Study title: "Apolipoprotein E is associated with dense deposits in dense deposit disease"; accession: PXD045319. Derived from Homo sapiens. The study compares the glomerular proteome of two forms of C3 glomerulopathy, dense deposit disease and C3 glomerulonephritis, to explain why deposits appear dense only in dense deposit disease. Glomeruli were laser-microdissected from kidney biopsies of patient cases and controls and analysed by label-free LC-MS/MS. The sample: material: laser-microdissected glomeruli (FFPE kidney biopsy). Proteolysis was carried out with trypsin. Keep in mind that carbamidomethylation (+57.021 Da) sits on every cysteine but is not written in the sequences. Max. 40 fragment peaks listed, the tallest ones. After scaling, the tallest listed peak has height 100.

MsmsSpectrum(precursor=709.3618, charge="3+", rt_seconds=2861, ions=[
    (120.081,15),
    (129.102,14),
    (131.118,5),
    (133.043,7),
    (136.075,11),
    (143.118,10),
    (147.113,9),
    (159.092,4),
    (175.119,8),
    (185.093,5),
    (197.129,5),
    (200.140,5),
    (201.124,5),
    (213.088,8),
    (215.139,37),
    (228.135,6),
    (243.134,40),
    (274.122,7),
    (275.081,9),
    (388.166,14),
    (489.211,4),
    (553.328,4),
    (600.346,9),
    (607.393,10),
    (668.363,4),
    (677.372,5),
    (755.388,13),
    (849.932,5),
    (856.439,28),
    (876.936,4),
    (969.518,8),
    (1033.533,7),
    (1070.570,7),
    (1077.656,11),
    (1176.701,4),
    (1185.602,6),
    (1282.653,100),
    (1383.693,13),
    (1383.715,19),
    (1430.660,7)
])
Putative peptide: LEICNLTPDTLTSDTYK[Methyl]K (0.85)
Molecular formula: C92H152N22O33S; Monoisotopic mass: 2125.0613 Da; Explained intensity: 74%; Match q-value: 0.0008; Observed mass: 2125.064 Da; Order not shown by the fragments: L1-E2, I3-L6, T15-K17
Peak assignments:
| m/z | ion |
|---|---|
| 129.102 | y1-H2O |
| 133.043 | imm(C(cam)) |
| 136.075 | imm(Y) |
| 147.113 | y1 |
| 185.093 | PD-CO internal |
| 200.140 | NL-CO internal |
| 213.088 | PD internal |
| 215.139 | a2 |
| 228.135 | NL internal |
| 243.134 | b2 |
| 274.122 | IC internal |
| 275.081 | CN internal |
| 388.166 | ICN internal |
| 489.211 | CNLT internal |
| 553.328 | y4 |
| 668.363 | y5 |
| 755.388 | y6 |
| 856.439 | y7 |
| 876.936 | y15-H2O++ |
| 969.518 | y8 |
| 1070.570 | y9 |
| 1185.602 | y10 |
| 1282.653 | y11 |
| 1383.693 | y12 |